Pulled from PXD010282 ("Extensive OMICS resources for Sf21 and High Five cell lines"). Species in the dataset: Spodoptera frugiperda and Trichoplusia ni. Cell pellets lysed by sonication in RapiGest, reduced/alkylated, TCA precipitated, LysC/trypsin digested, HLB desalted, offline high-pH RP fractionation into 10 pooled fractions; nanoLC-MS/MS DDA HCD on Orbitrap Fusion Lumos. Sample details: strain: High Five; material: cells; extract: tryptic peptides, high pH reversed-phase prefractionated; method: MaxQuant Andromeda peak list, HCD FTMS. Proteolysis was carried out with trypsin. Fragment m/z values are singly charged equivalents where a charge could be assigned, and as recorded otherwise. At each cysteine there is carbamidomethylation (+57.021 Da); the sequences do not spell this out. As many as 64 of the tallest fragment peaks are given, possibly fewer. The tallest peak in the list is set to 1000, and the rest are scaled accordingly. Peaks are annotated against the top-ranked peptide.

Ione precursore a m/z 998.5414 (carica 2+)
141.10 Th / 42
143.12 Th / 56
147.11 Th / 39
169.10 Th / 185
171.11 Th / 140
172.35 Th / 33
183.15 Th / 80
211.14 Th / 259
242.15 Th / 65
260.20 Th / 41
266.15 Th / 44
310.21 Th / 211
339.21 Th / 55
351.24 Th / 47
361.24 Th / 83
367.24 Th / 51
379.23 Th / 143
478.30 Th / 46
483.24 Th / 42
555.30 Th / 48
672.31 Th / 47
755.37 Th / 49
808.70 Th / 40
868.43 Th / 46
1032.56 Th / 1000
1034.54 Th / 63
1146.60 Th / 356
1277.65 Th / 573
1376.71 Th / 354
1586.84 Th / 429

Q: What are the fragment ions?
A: 147.11 [y1 +K]; 260.20 [y2 +I]; 361.24 [y3 +T]; 1032.56 [y9]; 1146.60 [y10 +N]; 1277.65 [y11 +M]; 1376.71 [y12 +V]; 1586.84 [y14 +PL]; 171.11 [b2 +GI]; 242.15 [b3 +A]; 339.21 [b4 +P]; 143.12 [a2]; 141.10 [internal AP-CO]; 169.10 [internal AP]; 183.15 [internal PL-CO]; 211.14 [internal PL]; 266.15 [internal PAP]; 310.21 [internal PLV]; 379.23 [internal PAPL]; 478.30 [internal PAPLV]; 555.30 [internal PLVMN]; 672.31 [internal PGSWMI]

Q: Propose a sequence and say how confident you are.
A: GIAPAPLVMNPGSWMITIK, 0.99

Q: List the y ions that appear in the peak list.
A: y1, y2, y3, y9, y10, y11, y12 and y14.

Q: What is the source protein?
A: LOW QUALITY PROTEIN: laminin subunit alpha (LOC113499980, A0A7E5W722, Trichoplusia ni), residues 829 to 847.

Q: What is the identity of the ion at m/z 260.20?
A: The ion observed at m/z 260.20 is y2. It represents the last 2 residues (IK), charge 1+.